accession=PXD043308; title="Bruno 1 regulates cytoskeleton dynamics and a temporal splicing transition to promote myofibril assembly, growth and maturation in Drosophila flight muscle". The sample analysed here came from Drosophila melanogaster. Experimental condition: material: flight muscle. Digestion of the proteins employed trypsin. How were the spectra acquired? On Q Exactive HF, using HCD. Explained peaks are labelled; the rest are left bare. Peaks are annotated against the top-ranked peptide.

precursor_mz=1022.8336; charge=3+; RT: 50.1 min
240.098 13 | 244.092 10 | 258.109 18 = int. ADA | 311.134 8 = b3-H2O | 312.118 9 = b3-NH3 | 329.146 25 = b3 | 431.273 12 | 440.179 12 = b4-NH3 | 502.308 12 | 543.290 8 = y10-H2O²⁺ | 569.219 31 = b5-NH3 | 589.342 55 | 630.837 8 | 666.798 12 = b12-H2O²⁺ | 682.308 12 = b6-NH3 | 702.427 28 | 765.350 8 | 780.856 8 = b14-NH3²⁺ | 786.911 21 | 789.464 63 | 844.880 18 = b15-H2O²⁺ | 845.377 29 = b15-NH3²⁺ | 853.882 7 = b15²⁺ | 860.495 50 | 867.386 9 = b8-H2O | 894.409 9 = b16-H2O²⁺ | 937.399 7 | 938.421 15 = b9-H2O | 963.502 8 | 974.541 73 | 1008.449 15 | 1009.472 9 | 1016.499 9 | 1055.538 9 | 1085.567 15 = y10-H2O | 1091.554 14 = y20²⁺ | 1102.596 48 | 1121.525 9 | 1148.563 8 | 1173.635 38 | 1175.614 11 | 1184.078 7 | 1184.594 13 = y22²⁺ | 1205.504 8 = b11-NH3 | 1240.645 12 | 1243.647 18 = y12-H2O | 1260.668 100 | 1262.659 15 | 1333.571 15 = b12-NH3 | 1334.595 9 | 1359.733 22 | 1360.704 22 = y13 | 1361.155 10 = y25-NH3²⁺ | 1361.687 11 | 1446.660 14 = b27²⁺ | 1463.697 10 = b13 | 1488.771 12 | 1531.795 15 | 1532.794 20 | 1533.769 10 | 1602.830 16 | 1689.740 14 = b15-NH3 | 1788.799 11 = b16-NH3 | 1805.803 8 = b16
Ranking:
  QAEQELADAHEQLNEVSAQNASISAAK[+58.0055]R (confidence 30%)
Measured neutral mass: 3065.479 Da